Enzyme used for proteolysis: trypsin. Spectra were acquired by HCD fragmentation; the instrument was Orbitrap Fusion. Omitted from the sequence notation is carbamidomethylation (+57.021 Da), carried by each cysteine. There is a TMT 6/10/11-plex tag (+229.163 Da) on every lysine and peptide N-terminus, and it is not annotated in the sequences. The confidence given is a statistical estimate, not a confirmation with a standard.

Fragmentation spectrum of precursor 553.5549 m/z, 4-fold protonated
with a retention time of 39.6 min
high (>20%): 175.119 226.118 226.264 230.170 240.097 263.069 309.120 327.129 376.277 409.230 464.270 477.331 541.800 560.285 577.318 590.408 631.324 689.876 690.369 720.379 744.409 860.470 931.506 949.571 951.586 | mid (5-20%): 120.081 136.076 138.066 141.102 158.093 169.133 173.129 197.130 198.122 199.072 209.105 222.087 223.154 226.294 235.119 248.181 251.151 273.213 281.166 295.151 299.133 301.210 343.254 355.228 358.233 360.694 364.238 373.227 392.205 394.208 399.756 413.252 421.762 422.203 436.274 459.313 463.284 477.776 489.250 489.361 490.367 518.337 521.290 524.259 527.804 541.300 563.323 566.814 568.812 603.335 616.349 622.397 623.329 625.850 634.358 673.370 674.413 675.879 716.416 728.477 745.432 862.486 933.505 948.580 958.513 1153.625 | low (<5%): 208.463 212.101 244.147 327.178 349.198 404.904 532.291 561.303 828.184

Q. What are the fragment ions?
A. y1-NH3 at 158.09; y1 at 175.12; intact tag at 230.17; y2-NH3 at 295.15; y6^2 at 360.69; y3-NH3 at 392.21; y3 at 409.23; b5^2 at 413.25; y4 at 524.26; b7^2 at 541.80; b8-NH3^2 at 568.81; b8^2 at 577.32; b4-NH3 at 622.40; y5 at 623.33; b9^2 at 625.85; b10^2 at 689.88; y6 at 720.38; b8 at 1153.63

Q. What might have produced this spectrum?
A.
  RGPVWQEAPQLPVDPHR (99%)

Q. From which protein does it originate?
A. ATP-dependent RNA helicase DHX30 (DHX30, Q7L2E3), residues 424 to 440.

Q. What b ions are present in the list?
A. b5, b7, b8, b9 and b10.